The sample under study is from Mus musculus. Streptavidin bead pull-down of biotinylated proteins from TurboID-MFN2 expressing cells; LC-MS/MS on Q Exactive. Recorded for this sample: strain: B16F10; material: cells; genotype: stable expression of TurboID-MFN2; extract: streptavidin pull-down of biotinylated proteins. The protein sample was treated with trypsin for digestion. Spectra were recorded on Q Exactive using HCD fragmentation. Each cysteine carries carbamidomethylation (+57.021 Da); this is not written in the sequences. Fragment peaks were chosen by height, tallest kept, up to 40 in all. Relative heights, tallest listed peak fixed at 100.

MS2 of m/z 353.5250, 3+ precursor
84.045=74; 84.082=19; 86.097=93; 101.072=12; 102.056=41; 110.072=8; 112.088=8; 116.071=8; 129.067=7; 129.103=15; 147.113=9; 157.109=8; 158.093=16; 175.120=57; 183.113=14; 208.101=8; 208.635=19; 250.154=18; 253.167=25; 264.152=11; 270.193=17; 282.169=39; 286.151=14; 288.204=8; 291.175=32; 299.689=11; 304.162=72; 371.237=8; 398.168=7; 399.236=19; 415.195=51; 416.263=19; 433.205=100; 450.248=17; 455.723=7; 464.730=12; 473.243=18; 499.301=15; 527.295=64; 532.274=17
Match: LREQVEER (99%)
Modified residues: none
Bonds covered: 7 of 7
Protein: Nucleolar protein 56 (Nop56, Q9D6Z1)
Protein positions: 397-404
Protein's organism: Mus musculus
Measured neutral mass: 1057.553 Da
Residues the ladder does not order: none
Labelled peaks: {"84.045": "immonium E-H2O", "86.097": "immonium L/I", "101.072": "immonium Q", "102.056": "immonium E", "112.088": "immonium R-NH3", "157.109": "y1-H2O+", "158.093": "y1-NH3+", "175.120": "y1+", "208.101": "y3-H2O++", "253.167": "b2-NH3+", "264.152": "b4++", "270.193": "b2+", "286.151": "y2-H2O+", "304.162": "y2+", "371.237": "a3+", "399.236": "b3+", "415.195": "y3-H2O+", "433.205": "y3+", "464.730": "y7-NH3++", "473.243": "y7++", "499.301": "a4+", "527.295": "b4+", "532.274": "y4+"}